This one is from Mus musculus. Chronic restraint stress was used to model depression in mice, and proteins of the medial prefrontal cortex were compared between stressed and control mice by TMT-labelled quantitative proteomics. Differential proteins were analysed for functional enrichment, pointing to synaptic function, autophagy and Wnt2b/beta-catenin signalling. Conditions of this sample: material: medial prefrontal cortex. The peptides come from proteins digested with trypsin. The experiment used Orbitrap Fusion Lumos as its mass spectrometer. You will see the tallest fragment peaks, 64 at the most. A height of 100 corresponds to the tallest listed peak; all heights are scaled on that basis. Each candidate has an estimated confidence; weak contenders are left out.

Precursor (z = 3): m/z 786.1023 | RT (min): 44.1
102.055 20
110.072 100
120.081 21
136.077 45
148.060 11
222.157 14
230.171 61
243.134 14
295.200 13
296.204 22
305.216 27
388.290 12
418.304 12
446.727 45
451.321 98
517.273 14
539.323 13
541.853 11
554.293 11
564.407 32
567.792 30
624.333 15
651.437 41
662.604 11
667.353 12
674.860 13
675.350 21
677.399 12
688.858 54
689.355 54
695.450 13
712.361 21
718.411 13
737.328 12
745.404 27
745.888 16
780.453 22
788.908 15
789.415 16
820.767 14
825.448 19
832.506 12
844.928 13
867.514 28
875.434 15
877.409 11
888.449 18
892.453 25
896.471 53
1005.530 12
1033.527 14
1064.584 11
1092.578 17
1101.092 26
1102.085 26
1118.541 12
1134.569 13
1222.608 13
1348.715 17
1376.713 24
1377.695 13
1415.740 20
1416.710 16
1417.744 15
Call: (+304.21)-SNRDDLELELSESLK(+304.21)
Assignment confidence: 99%
Modifications: a TMTpro tag on the N-terminus and a TMTpro tag on K15
Theoretical neutral mass: 2355.2779 Da
Share of listed intensity explained: 43%
Cleavages seen: 10 of 14
Observed mass: 2355.285 Da
Stretches of unproven order: S1-D5
Labelled peaks: {"102.055": "E immonium", "305.216": "cleaved tag", "446.727": "b5²⁺", "451.321": "y1", "564.407": "y2", "567.792": "b7²⁺", "624.333": "b8²⁺", "651.437": "y3", "688.858": "b9²⁺", "689.355": "b9²⁺ isotope", "745.404": "b10²⁺", "788.908": "b11²⁺", "789.415": "b11²⁺ isotope", "844.928": "b12-NH3²⁺", "867.514": "y5", "875.434": "b5-NH3", "888.449": "b13-NH3²⁺", "892.453": "b5", "1005.530": "b6", "1134.569": "b7", "1348.715": "a9", "1376.713": "b9"}